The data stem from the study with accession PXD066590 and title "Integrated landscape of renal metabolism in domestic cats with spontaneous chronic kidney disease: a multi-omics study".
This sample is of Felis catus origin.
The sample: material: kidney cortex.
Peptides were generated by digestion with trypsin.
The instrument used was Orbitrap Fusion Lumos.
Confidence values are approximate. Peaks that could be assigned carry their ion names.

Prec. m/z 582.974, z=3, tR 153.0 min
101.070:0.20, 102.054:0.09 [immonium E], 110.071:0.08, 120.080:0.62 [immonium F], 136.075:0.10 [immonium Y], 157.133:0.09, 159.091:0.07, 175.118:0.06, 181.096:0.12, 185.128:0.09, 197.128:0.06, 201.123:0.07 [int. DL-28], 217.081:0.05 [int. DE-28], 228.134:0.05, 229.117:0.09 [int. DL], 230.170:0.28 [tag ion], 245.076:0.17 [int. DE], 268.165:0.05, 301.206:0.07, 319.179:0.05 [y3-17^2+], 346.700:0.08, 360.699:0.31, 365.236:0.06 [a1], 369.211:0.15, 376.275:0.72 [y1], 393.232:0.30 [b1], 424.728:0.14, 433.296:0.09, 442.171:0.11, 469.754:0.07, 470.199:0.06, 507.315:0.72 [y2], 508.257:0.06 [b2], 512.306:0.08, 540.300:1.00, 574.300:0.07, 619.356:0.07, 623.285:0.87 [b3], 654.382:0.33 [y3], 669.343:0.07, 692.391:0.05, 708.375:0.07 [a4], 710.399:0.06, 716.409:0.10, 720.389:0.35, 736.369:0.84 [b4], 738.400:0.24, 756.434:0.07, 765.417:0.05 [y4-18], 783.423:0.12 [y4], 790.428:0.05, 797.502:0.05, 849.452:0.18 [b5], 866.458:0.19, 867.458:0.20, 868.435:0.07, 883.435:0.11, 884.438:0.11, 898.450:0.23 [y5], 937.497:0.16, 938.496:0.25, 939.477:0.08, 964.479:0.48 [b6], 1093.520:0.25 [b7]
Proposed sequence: (tmt)-YDDLIDEFMK(tmt)
Conf.: confident
Mods: a TMT 6/10/11-plex tag on the N-terminus and a TMT 6/10/11-plex tag on K10
Chemical formula: C74[13C]8H125N13[15N]2O24S
Theoretical neutral mass: 1745.8952 Da
Matched intensity: 56%
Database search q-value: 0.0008
Protein match: Malic enzyme (ME2, A0ABI7XCF1)
Position in protein: 231-240
Taxon: Felis catus
Order not fixed by the main ion series: none